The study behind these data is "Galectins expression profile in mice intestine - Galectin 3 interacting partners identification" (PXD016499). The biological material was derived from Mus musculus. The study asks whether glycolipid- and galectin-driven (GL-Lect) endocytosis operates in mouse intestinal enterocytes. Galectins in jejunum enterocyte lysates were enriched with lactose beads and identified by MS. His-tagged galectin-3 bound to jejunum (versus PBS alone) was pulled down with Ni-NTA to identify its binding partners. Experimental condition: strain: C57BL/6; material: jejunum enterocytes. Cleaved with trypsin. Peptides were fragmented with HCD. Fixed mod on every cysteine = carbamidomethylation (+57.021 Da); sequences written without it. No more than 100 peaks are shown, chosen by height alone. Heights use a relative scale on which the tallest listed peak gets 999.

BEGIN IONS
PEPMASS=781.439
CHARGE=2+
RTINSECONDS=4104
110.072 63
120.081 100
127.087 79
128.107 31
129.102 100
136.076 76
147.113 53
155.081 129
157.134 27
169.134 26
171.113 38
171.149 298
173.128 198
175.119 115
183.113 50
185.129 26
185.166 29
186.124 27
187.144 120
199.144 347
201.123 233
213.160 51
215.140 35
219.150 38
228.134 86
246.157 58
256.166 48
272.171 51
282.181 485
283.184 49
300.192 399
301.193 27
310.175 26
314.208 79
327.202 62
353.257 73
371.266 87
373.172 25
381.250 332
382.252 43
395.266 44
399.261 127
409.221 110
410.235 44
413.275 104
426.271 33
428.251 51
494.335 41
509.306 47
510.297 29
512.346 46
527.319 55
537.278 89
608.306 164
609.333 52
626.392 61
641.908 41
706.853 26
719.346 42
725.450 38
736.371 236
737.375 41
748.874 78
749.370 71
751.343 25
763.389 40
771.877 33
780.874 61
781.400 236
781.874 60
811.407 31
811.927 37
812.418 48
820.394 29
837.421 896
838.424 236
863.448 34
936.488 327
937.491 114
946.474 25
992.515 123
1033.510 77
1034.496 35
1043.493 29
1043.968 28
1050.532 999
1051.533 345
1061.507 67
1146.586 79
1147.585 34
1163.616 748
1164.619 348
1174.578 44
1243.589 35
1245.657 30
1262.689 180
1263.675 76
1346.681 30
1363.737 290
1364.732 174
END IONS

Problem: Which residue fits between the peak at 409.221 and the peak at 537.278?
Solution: With a residue mass of 128.059, glutamine (Q) matches the gap of 128.057.

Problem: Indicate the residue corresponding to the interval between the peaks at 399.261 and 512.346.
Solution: Difference 113.085, in line with leucine or isoleucine (L/I) (residue mass 113.084).

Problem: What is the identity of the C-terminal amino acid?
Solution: It is arginine (R).

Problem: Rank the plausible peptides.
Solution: VVTVLNVTQAQYAR
Match probability: 99%

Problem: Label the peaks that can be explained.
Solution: 136.076 = immonium Y; 171.149 = a2; 173.128 = int VT-CO; 175.119 = y1; 183.113 = int VT-H2O; 185.166 = int VL-CO; 199.144 = b2; 201.123 = int VT; 213.160 = int VL; 228.134 = int LN; 246.157 = y2; 282.181 = b3-H2O; 283.184 = b3-H2O M+1; 300.192 = b3; 301.193 = b3 M+1; 314.208 = int TVL; 327.202 = int VLN; 371.266 = a4; 381.250 = b4-H2O; 382.252 = b4-H2O M+1; 399.261 = b4; 409.221 = y3; 413.275 = int VTVL; 426.271 = int VLNV; 428.251 = int TVLN; 494.335 = b5-H2O; 512.346 = b5; 537.278 = y4; 626.392 = b6; 719.346 = y6-NH3; 725.450 = b7; 736.371 = y6; 737.375 = y6 M+1; 820.394 = y7-NH3; 837.421 = y7; 838.424 = y7 M+1; 936.488 = y8; 937.491 = y8 M+1; 1033.510 = y9-NH3; 1050.532 = y9; 1051.533 = y9 M+1; 1146.586 = y10-NH3; 1147.585 = y10-NH3 M+1; 1163.616 = y10; 1164.619 = y10 M+1; 1245.657 = y11-NH3; 1262.689 = y11; 1363.737 = y12; 1364.732 = y12 M+1

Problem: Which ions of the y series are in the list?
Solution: y1, y2, y3, y4, y6, y7, y8, y9, y10, y11 and y12.

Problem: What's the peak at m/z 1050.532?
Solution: Assignment for m/z 1050.532: y9, i.e. the last 9 residues (NVTQAQYAR), charge 1+.

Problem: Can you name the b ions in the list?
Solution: b2, b3, b4, b5, b6 and b7.